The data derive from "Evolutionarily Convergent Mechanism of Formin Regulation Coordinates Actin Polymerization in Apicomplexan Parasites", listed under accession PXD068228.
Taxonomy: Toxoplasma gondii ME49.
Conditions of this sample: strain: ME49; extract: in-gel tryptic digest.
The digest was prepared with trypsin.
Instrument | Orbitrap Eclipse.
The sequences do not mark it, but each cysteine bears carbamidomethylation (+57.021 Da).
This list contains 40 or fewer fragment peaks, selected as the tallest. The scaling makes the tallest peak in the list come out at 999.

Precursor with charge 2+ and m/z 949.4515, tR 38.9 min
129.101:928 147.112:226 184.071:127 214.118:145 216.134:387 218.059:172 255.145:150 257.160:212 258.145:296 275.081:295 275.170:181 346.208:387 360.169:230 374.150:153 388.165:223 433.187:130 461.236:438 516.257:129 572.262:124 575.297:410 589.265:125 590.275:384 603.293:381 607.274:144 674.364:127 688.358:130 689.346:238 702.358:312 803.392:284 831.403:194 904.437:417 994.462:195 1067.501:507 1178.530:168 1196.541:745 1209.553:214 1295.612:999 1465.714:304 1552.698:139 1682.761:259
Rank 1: SKGCGIVEYTNVEDAQK
ID confidence: 99%
Modified residues: only the fixed ones; Calculated mass: 1896.8887 Da; Share of listed intensity explained: 91%; Cleavages seen: 13 of 16; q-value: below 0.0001; Protein: RNA recognition motif-containing protein (TGME49_262620, A0A125YHM2); Position in protein: 61-77; Order not shown by the fragments: S1-K2, G3-C4, G5-I6
Annotated peaks: y1+ = 147.112, y2+ = 275.170, y3+ = 346.208, y4+ = 461.236, y5+ = 590.275, y6+ = 689.346, y7+ = 803.392, y8+ = 904.437, y9+ = 1067.501, y10+ = 1196.541, y11+ = 1295.612, y13+ = 1465.714, y15+ = 1682.761, b2+ = 216.134, b4+ = 433.187, b6+ = 603.293, b7+ = 702.358, b8+ = 831.403, b9+ = 994.462, b11+ = 1209.553, b14+ = 1552.698, y1-H2O+ = 129.101, y2-H2O+ = 257.160, y2-NH3+ = 258.145, y5-H2O+ = 572.262, y10-H2O+ = 1178.530, b3-H2O+ = 255.145, a6+ = 575.297, a7+ = 674.364, int NV = 214.118, int GC = 218.059, int GCG = 275.081, int GCGI = 388.165